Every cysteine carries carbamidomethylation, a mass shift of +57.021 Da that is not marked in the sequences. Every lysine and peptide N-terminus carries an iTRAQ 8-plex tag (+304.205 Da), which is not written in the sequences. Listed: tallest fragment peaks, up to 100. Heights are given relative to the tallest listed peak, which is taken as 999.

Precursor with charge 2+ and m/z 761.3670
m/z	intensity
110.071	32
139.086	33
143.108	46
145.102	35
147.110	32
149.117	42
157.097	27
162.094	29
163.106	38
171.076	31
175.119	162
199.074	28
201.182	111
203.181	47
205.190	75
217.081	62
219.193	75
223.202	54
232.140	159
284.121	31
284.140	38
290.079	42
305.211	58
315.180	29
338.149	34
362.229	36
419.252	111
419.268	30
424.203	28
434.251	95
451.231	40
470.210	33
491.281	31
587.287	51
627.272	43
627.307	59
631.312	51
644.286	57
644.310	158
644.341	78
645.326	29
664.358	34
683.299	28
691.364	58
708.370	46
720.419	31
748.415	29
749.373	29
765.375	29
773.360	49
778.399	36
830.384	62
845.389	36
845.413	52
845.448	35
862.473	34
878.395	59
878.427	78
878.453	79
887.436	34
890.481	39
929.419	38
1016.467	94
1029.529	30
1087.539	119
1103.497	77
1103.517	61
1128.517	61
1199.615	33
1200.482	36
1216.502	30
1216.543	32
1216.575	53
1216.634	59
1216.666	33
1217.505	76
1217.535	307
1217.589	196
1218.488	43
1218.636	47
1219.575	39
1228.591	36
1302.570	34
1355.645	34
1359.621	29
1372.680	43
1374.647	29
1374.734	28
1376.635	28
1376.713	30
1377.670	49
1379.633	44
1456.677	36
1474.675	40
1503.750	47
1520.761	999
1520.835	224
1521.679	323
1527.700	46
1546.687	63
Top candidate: NSWGEPWGER (prob. 0.90)
Chemical formula: C61[13C]7H96N19[15N]O20
Calculated mass: 1520.7315 Da
Mass error: -7.9 ppm
Protein's organism: Felis catus
Fragment assignments: 175.119 [y1]; 644.310 [y5]; 419.252 [b1]; 1016.467 [y8]; 878.427 [b5]; 1103.497 [y9]; 830.384 [y7]; 305.211 [tag ion]; 773.360 [y6]

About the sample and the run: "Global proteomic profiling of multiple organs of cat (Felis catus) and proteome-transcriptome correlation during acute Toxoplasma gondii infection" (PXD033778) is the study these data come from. Source organism: Felis catus. Experimental condition: time: 7 days post-infection. The digestion used trypsin. Data acquired on TripleTOF 5600.